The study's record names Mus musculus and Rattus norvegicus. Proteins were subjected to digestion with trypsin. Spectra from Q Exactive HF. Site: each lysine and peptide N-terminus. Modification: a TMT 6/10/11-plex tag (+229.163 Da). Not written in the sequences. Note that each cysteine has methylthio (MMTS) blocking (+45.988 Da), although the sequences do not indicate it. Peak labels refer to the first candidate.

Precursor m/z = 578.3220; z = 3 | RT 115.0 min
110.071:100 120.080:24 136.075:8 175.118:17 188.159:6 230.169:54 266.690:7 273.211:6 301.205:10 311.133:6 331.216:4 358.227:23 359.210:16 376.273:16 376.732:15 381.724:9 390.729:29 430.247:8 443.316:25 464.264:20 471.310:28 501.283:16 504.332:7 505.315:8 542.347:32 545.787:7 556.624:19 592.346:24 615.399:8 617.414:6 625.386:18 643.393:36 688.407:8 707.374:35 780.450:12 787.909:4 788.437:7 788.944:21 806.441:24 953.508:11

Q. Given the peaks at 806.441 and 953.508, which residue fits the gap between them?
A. It works out to 147.067, which fits phenylalanine (F) (residue mass 147.068).

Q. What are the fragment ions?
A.
mz,ion
110.071,immonium H
120.080,immonium F
230.169,cleaved tag
273.211,a1
301.205,b1
358.227,b2
376.273,y1
381.724,b6-H2O(2+)
390.729,b6(2+)
443.316,a3
464.264,b7(2+)
471.310,b3
505.315,y2
542.347,b4
545.787,y7(2+)
592.346,y3
615.399,a5
625.386,b5-H2O
643.393,b5
707.374,y4
780.450,b6
788.437,y5-H2O
806.441,y5
953.508,y6

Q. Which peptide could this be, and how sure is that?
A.
  AGIATHFVDSEK (prob. 0.99)

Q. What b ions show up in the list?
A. b1, b2, b3, b4, b5, b6 and b7.

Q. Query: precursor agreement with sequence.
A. The error is -6.9 ppm relative to the theoretical m/z of 578.3260.

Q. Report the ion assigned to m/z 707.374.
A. Ion: y4. m/z: 707.374. Corresponds to the last 4 residues (DSEK), charge 1+.

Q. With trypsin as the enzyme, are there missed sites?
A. No.